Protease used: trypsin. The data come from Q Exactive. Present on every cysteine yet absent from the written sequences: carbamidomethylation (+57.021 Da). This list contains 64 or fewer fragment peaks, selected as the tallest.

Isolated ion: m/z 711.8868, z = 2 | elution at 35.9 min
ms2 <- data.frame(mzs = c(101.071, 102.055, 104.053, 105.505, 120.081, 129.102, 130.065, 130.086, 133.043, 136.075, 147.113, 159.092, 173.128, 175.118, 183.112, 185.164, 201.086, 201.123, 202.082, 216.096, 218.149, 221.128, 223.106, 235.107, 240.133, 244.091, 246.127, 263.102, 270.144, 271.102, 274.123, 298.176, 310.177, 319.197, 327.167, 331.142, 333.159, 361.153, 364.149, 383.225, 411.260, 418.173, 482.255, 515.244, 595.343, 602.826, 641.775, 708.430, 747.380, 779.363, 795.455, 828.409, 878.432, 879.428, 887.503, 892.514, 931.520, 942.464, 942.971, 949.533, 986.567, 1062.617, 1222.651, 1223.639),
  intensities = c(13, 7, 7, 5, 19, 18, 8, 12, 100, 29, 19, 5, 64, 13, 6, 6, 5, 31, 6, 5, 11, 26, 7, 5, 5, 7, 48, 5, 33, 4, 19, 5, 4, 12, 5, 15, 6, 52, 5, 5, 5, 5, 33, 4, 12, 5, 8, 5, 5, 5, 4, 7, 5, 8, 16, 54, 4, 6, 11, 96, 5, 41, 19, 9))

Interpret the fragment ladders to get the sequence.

For precursor m/z 711.8868 and charge 2+: neutral mass 1421.759 Da.

Here is the y series, read from the C-terminus and starting from water plus a proton (19.018):
y1 147.113: +128.095 = K
y2 218.149: +71.036 = A
y3 319.197: +101.048 = T
y4 482.255: +163.058 = Y
y5 595.343: +113.088 = L/I
y6 708.430: +113.087 = L/I
y7 795.455: +87.025 = S
y8 892.514: +97.059 = P
y9 949.533: +57.019 = G
y10 1062.617: +113.084 = L/I
y11 1222.651: +160.034 = C(+57.02)
Remainder from the last y ion to MH+: 200.12 = a gap (could be L/I + S, or T + V, in either order)

b series read N-terminus first; origin at a proton (1.007):
b2 201.123: +200.116 = a gap (could be L/I + S, or T + V, in either order)
b3 361.153: +160.030 = C(+57.02)

Sequence with mass gaps: <200.116>CLGPSLLYTAK. L = Leu or Ile.

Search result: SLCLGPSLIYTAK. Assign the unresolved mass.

Gap 200.116 -> SL (200.116)
The peptide's calculated mass is 1421.759 Da.

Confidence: confident
Peak annotations: 147.11 = y1 | 218.15 = y2 | 319.20 = y3 | 482.26 = y4 | 595.34 = y5 | 708.43 = y6 | 795.46 = y7 | 892.51 = y8 | 949.53 = y9 | 1062.62 = y10 | 1222.65 = y11 | 201.12 = b2 | 361.15 = b3 | 129.10 = y1-H2O | 130.09 = y1-NH3 | 931.52 = y9-H2O | 602.83 = y11-H2O^2+ | 183.11 = b2-H2O | 173.13 = a2 | 333.16 = a3 | 246.13 = LC-CO internal | 274.12 = LC internal | 298.18 = PSL internal | 331.14 = CLG internal | 411.26 = PSLI internal | 133.04 = immonium C(cam) | 136.08 = immonium Y